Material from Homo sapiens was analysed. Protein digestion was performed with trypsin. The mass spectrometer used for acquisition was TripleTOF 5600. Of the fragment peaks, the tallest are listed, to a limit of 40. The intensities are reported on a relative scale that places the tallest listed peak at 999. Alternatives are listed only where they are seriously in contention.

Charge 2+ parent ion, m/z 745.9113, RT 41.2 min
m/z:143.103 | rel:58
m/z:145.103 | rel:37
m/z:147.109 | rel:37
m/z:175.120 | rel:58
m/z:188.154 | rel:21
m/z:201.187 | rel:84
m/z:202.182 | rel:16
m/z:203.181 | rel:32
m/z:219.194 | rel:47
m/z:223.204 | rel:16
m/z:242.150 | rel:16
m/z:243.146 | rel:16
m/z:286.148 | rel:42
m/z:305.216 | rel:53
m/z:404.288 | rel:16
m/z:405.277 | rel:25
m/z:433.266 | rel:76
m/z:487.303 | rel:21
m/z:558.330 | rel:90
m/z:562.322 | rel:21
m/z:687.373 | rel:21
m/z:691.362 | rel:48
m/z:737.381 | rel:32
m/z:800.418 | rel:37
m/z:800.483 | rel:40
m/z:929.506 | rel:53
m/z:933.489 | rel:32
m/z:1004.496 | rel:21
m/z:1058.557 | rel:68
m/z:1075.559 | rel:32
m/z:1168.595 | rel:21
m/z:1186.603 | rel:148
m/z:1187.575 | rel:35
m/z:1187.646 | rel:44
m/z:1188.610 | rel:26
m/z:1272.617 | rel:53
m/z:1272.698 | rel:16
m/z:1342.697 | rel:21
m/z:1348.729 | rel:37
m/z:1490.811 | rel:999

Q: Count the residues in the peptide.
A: Length: 10 residues.

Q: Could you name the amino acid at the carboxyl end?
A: Arginine (R)

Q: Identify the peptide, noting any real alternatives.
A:
  [iTRAQ8plex]-QEELEAALQR | 0.99

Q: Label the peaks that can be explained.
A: [(175.12, "y_1"), (487.30, "y_4"), (558.33, "y_5"), (687.37, "y_6"), (800.48, "y_7"), (929.51, "y_8"), (1058.56, "y_9"), (433.27, "b_1"), (562.32, "b_2"), (691.36, "b_3"), (933.49, "b_5"), (1075.56, "b_7"), (286.15, "y_2-NH3"), (405.28, "a_1"), (737.38, "parent-NH3(2+)"), (305.22, "cleaved tag")]

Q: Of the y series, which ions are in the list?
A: y1, y4, y5, y6, y7, y8 and y9.

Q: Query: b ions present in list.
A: b1, b2, b3, b5 and b7.

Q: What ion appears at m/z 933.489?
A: The peak at m/z 933.489 belongs to b_5, i.e. the first 5 residues (QEELE), charge 1+.